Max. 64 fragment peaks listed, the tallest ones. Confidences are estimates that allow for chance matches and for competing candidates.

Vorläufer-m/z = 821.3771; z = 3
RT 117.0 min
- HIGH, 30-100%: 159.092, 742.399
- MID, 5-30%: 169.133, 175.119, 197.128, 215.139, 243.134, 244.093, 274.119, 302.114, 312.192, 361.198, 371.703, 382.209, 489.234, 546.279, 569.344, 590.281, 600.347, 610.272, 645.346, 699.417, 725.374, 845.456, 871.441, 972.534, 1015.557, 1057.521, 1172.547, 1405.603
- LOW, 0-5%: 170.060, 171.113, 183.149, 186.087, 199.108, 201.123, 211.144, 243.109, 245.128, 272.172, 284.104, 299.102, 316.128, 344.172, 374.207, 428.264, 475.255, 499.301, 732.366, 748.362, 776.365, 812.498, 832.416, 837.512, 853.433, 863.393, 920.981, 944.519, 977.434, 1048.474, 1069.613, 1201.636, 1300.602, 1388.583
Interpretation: TPIYDWSNANGADWEPVGQWR
Reliability: 99%
Modifications: none
Elemental formula: C112H152N30O34
Calculated monoisotopic mass: 2461.1087 Da
Error: +0.3 ppm
Matched intensity: 79%
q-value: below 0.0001
Protein match: Sarcosine oxidase, alpha subunit family (SPO2345, Q5LQY7)
Taxon: Ruegeria pomeroyi
Measured neutral mass: 2461.109 Da
Residues the ladder does not order: T1-P2, G11-A12, G18-Q19
Ion assignments:
mz,ion
159.092,W immonium
169.133,internal-PV-CO
171.113,a2
175.119,y1
183.149,internal-PI-CO
186.087,internal-NA
197.128,internal-PV
199.108,b2
211.144,internal-PI
243.109,internal-ANG
244.093,internal-GAD
274.119,internal-WS
302.114,internal-DW
312.192,b3
316.128,internal-WE
344.172,y2-NH3
361.198,y2
371.703,y6^2
374.207,internal-PIY
382.209,internal-PVGQ
475.255,b4
489.234,internal-PIYD
546.279,y4
590.281,b5
645.346,y5
725.374,y6-NH3
742.399,y6
748.362,a6
776.365,b6
853.433,y7-H2O
863.393,b7
871.441,y7
977.434,b8
1048.474,b9
1057.521,y8
1172.547,y9
1300.602,y11
1388.583,b13-NH3
1405.603,b13

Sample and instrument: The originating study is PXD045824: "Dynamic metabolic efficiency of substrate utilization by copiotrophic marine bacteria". The study's record names Alteromonas macleodii and Ruegeria pomeroyi DSS-3. Conditions of this sample: strain: DSS-3; material: cells; medium: glucose + acetate. Protease for the digest: trypsin. The peptides were measured on Orbitrap Fusion.